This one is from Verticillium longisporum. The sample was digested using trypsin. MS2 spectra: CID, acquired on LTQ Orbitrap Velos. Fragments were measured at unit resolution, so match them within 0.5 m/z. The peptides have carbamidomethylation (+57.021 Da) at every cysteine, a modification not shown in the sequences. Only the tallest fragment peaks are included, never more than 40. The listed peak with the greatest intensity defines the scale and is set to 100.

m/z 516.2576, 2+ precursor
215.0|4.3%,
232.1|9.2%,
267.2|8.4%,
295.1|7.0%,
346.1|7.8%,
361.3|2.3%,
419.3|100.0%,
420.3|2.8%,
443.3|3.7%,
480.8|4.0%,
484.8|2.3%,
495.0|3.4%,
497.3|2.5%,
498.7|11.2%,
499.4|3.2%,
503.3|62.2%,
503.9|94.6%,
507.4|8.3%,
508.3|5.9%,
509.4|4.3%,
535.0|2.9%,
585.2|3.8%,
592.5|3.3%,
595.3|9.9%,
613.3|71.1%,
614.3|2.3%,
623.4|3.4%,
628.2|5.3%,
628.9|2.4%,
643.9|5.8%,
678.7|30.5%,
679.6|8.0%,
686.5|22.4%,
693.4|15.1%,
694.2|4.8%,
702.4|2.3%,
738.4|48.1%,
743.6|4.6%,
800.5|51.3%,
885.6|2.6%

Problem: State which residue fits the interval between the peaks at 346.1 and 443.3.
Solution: Between the peaks lies a gap of 97.2, matching proline (P), for which the residue mass is 97.1.

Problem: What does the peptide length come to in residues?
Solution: Its length is 10 residues.

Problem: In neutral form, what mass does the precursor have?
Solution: Applying (m/z − 1.00728) × 2 yields 1030.501 Da.

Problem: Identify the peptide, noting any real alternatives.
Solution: ACGGPAVPFR - high, 99%

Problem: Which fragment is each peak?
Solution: 419.3 [y3] | 686.5 [y6] | 800.5 [y8] | 480.8 [y9++] | 232.1 [b2] | 346.1 [b4] | 443.3 [b5] | 613.3 [b7] | 215.0 [b2-NH3] | 595.3 [b7-H2O] | 507.4 [prec-H2O++] | 420.3 [y3 isotope] | 614.3 [b7 isotope]

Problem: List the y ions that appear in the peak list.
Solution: y3, y6, y8 and y9.